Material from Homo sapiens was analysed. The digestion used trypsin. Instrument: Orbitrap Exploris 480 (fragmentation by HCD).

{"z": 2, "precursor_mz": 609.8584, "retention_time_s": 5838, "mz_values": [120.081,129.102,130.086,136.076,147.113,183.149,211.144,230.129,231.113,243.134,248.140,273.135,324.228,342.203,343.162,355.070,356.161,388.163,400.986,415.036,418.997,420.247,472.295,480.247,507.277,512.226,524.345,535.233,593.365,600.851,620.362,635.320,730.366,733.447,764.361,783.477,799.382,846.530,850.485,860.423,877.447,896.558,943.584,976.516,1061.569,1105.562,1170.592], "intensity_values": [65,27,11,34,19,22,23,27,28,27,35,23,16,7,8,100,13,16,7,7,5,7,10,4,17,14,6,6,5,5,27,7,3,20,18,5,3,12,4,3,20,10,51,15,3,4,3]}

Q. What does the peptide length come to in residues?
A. Length: 11 residues.

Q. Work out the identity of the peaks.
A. {"immonium F": 120.081, "y1-H2O": 129.102, "y1-NH3": 130.086, "y1": 147.113, "a2": 248.140, "internal PLI": 324.228, "b3-NH3": 356.161, "y4": 420.247, "y9++": 472.295, "y5": 507.277, "internal PLIIS": 524.345, "p-H2O++": 600.851, "y6": 620.362, "y7": 733.447, "y8": 846.530, "y9": 943.584}

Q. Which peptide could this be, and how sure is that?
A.
#1 QFPLIISSVSK, firm, 99%

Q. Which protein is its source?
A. U6 snRNA (guanine-N(2))-methyltransferase THUMPD2 (THUMPD2, Q9BTF0), residues 77 to 87.

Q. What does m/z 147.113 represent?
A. The peak at m/z 147.113 comes from y1, that is, the last residue (K), charge 1+.

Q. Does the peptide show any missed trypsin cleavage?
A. Count: 0.

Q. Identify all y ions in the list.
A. y1, y4, y5, y6, y7, y8 and y9.